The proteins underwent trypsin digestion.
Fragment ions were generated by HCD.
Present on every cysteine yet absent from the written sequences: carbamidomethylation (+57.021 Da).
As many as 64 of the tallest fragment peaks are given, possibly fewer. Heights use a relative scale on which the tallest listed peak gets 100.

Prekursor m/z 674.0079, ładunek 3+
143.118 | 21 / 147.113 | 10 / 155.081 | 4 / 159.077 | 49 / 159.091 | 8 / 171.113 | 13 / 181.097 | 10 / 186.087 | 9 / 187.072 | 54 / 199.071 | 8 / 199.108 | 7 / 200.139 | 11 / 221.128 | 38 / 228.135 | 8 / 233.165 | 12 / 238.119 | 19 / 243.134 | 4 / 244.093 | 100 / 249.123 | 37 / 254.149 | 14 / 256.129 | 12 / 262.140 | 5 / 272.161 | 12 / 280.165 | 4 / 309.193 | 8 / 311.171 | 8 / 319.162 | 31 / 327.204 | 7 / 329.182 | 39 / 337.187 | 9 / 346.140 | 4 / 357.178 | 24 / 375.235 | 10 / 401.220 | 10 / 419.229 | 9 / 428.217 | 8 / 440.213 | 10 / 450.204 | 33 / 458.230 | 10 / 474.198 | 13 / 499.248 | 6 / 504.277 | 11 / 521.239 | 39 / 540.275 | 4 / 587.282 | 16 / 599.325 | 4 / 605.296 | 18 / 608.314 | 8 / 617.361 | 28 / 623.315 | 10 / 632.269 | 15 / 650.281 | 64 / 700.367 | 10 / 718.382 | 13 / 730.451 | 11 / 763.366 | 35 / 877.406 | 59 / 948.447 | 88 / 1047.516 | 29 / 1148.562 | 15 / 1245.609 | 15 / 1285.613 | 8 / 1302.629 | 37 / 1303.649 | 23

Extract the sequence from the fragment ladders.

Precursor m/z 674.0079, charge 3+, neutral mass 2019.002 Da.

Start at 19.018 (water plus a proton) and follow the y series from the C-terminus:
y1 147.113: +128.095 = K
y2 262.140: +115.027 = D
y3 319.162: +57.022 = G
y4 450.204: +131.042 = M
y5 521.239: +71.035 = A
y6 650.281: +129.042 = E
y7 763.366: +113.085 = L/I
y8 877.406: +114.040 = N
y9 948.447: +71.041 = A
y10 1047.516: +99.069 = V
y11 1148.562: +101.046 = T
y12 1245.609: +97.047 = P
y13 1302.629: +57.020 = G
End of the y ladder to MH+: 717.38 = a gap, left open

b ions, from the N-terminus, starting at a proton (1.007):
b? 187.072: +186.065 = a gap (could be W, or A + D, or E + G, in either order)
b? 244.093: +57.021 = G
b? 357.178: +113.085 = L/I
b? 458.230: +101.052 = T
b? 605.296: +147.066 = F
b? 718.382: +113.086 = L/I

Partial sequence: <gap 186.065>GLTFLGPTVANLEAMGDK. Each L may be isoleucine.

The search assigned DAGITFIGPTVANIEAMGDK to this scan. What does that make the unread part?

- DA: calculated 186.064, observed 186.065
The peptide's calculated mass is 2018.998 Da.

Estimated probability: 99%
Peak identities:
147.11 → y1
262.14 → y2
319.16 → y3
450.20 → y4
521.24 → y5
650.28 → y6
763.37 → y7
877.41 → y8
948.45 → y9
1047.52 → y10
1148.56 → y11
1245.61 → y12
623.32 → y12(2+)
1302.63 → y13
187.07 → b2
244.09 → b3
357.18 → b4
458.23 → b5
605.30 → b6
718.38 → b7
632.27 → y6-18
1285.61 → y13-17
440.21 → b5-18
587.28 → b6-18
700.37 → b7-18
159.08 → a2
329.18 → a4
143.12 → internal GI-28
155.08 → internal GP
171.11 → internal GI
181.10 → internal PT-18
186.09 → internal AN
199.11 → internal PT
200.14 → internal NI-28
221.13 → internal TF-28
228.14 → internal NI
238.12 → internal GPT-18
243.13 → internal IE
249.12 → internal TF
254.15 → internal GIT-18
256.13 → internal GPT
272.16 → internal GIT
419.23 → internal GITF
428.22 → internal ANIE